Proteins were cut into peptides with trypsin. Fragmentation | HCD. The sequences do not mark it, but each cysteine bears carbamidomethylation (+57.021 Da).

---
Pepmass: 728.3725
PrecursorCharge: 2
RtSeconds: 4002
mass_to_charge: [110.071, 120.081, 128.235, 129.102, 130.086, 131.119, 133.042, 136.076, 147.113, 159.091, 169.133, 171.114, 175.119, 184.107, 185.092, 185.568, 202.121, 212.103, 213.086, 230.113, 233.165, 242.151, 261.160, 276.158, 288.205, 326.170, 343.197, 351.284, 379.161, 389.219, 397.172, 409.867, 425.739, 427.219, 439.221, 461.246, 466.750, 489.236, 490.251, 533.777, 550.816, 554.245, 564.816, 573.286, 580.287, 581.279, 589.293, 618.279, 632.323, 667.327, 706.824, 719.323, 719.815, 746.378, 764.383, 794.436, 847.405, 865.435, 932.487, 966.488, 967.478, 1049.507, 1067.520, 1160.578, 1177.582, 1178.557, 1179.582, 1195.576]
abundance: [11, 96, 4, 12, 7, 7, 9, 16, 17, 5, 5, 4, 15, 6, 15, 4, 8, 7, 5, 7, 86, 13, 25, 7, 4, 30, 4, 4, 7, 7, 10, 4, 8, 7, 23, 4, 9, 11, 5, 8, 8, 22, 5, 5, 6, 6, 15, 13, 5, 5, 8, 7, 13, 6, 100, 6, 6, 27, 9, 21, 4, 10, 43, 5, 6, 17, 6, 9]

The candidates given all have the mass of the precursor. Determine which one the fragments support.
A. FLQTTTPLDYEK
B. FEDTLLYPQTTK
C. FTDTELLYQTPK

A, which is FLQTTTPLDYEK.

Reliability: 99%
Ion assignments:
147.113	y1
276.158	y2
439.221	y3
554.245	y4
667.327	y5
764.383	y6
865.435	y7
966.488	y8
1067.520	y9
1195.576	y10
261.160	b2
389.219	b3
129.102	y1-18
130.086	y1-17
746.378	y6-18
847.405	y7-18
1049.507	y9-18
1177.582	y10-18
1178.557	y10-17
589.293	y10-18(2+)
233.165	a2
202.121	int QT-28
212.103	int QT-18
230.113	int QT
242.151	int LQ
326.170	int PLD
343.197	int LQT
427.219	int TPLD
489.236	int PLDY
618.279	int PLDYE
120.081	imm. F
136.076	imm. Y